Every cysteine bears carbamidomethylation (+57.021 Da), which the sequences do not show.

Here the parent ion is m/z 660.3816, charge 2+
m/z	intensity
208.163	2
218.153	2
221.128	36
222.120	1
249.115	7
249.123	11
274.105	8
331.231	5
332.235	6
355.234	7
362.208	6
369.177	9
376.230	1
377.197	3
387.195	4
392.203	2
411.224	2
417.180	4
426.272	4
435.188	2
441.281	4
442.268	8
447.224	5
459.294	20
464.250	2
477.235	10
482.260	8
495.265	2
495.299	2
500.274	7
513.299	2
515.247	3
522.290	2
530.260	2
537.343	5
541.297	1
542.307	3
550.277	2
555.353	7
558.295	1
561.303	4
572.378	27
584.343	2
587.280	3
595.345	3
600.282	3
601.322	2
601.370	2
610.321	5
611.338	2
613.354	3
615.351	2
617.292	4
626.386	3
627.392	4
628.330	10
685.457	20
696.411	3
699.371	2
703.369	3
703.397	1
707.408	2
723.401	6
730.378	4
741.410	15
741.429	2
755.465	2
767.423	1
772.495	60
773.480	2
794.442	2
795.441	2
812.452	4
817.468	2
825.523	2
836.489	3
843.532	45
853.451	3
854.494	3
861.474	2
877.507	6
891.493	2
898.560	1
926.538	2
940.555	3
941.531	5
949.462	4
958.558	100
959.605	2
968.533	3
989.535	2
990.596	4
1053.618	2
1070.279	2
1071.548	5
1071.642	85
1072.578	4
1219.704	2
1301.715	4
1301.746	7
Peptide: TFIDASIIQLAK
Conf.: 99%
Next best: n/a
PTMs: none
Formula: C61H102N14O18
Calculated monoisotopic mass: 1318.7497 Da
Mass error: -0.8 ppm
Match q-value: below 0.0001
Ion assignments:
* 218.15 = y2
* 221.13 = a2
* 249.12 = b2
* 274.11 = internal DAS
* 331.23 = y3
* 355.23 = internal IIQ
* 362.21 = b3
* 426.27 = internal IQLA
* 441.28 = y4-H2O
* 442.27 = y4-NH3
* 447.22 = internal FIDA
* 459.29 = y4
* 477.24 = b4
* 530.26 = b5-H2O
* 555.35 = y5-NH3
* 572.38 = y5
* 617.29 = b6-H2O
* 685.46 = y6
* 730.38 = b7-H2O
* 755.47 = y7-NH3
* 772.50 = y7
* 825.52 = y8-H2O
* 843.53 = y8
* 861.47 = b8
* 940.56 = y9-H2O
* 941.53 = y9-NH3
* 958.56 = y9
* 989.54 = b9
* 1071.64 = y10

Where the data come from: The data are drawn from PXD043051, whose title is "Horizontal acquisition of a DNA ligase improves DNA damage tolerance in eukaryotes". The sample was prepared from Adineta vaga. Recorded for this sample: material: whole animal soluble protein extract. Peptides were produced with trypsin as the protease. Instrument for these spectra: timsTOF Pro.